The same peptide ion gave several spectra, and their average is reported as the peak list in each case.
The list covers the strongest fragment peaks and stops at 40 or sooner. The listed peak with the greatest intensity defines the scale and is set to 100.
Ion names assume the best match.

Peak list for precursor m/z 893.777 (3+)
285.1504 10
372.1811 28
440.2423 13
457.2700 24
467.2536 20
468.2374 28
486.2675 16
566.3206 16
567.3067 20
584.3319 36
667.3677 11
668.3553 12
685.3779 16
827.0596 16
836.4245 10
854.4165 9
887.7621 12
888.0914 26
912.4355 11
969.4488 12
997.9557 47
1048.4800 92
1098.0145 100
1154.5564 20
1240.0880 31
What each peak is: {"y19++": 1098.0145, "b19++": 1048.4800, "y17++": 997.9557, "b6+": 584.3319, "y22++": 1240.0880, "b4+": 372.1811, "b5-NH3+": 468.2374, "parent-NH3+++": 888.0914, "b6-NH3+": 567.3067, "b5-H2O+": 467.2536, "y20++": 1154.5564, "y22+++": 827.0596, "b6-H2O+": 566.3206, "b7+": 685.3779, "parent-H2O+++": 887.7621, "b7-NH3+": 668.3553, "y16++": 969.4488, "b7-H2O+": 667.3677, "y7+": 836.4245, "internal-GNI": 285.1504, "y14++": 854.4165}
Interpretation: TVGNIVTGDDQQTQC(cam)IIDHQALPR - highly likely
PTMs: carbamidomethylation on C15; Elemental formula: C111H183N35O40S; Bonds covered: 9 of 23; Order not shown by the fragments: T1-V2, G3-N4, Q11-I17, D18-H19, Q20-R24

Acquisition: Derived from Zea mays. Fragment ions were generated by CID.